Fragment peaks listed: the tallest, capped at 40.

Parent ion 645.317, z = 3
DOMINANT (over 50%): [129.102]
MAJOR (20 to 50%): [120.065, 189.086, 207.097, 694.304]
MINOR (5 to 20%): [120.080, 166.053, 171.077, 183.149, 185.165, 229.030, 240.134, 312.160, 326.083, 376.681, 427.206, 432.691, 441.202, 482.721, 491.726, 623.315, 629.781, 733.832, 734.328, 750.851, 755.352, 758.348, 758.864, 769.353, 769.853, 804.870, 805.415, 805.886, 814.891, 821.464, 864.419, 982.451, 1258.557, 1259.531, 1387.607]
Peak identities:
y(1) +T 120.07
y(2) +S 207.10
b(5) 623.32
b(5)²⁺ 312.16
b(6)²⁺ +E 376.68
b(7)²⁺ +E 441.20
b(8) +T 982.45
b(8)²⁺ 491.73
b(10) +FE 1258.56
b(10)²⁺ 629.78
b(11) +E 1387.61
b(11)²⁺ 694.30
b(12)²⁺ +K 758.35
b(13)²⁺ +L 814.89
b(14)²⁺ +V 864.42
y(2)-H2O 189.09
b(7)-NH3²⁺ 432.69
b(8)-H2O²⁺ 482.72
b(13)-H2O²⁺ 805.89
Imm-F 120.08
Best candidate: KVEEHEETFEEKLVST (prob. 99%)
Modifications: none
Chemical formula: C84H132N20O32
Monoisotopic mass: 1932.9317 Da
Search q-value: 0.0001
Source protein: Neurofilament medium polypeptide (NEFM, P07197)
Residues: 882-897
Residues whose order the peaks leave open: K1-H5, F9-E10

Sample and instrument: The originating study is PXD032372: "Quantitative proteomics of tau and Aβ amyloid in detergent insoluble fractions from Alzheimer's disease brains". The origin of the sample is Homo sapiens. Sample conditions: material: frontal cortex; clinical group: Alzheimer's disease. The proteins underwent Lys-N digestion. Fragmentation by HCD; spectra measured on Orbitrap Eclipse.